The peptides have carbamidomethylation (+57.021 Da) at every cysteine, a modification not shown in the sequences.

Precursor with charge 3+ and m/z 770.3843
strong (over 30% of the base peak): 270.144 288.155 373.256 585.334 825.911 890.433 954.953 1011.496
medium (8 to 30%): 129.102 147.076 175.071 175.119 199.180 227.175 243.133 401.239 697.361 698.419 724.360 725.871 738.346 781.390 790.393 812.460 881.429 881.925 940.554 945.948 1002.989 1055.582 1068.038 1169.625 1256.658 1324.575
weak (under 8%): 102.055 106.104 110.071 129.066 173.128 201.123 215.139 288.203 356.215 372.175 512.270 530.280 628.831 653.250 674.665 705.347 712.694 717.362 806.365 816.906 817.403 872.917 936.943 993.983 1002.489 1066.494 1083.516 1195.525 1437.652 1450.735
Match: SSLLEEAEGHSNDKNIPDVVR [confident]
PTMs: none | Elemental formula: C96H157N29O37 | Calculated mass: 2308.1295 Da | Error: +0.7 ppm | Cleavages seen: 17 of 20 | Taxon: Homo sapiens
Fragment matches: 102.055 [imm(E)] | 110.071 [imm(H)] | 147.076 [a2] | 173.128 [int SL-CO] | 175.071 [b2] | 175.119 [y1] | 199.180 [int LL-CO] | 201.123 [int SL] | 215.139 [int LE-CO] | 227.175 [int LL] | 243.133 [int LE] | 270.144 [b3-H2O] | 288.155 [b3] | 356.215 [int LLE] | 372.175 [int LEE] | 373.256 [y3] | 401.239 [b4] | 512.270 [b5-H2O] | 530.280 [b5] | 585.334 [y5] | 628.831 [y11++] | 674.665 [y18+++] | 697.361 [y12++] | 698.419 [y6] | 717.362 [y13-NH3++] | 725.871 [y13++] | 781.390 [y14-H2O++] | 790.393 [y14++] | 806.365 [b15++] | 812.460 [y7] | 816.906 [y15-H2O++] | 817.403 [y15-NH3++] | 825.911 [y15++] | 881.429 [y16-H2O++] | 881.925 [y16-NH3++] | 890.433 [y16++] | 940.554 [y8] | 945.948 [y17-H2O++] | 954.953 [y17++] | 1002.489 [y18-H2O++] | 1002.989 [y18-NH3++] | 1011.496 [y18++] | 1055.582 [y9] | 1068.038 [y19++] | 1169.625 [y10] | 1256.658 [y11] | 1450.735 [y13]

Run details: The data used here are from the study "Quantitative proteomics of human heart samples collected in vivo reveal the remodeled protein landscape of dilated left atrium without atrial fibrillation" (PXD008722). Sample species: Homo sapiens. Peptides were produced with trypsin as the protease. Instrument = Q Exactive; fragmentation = HCD.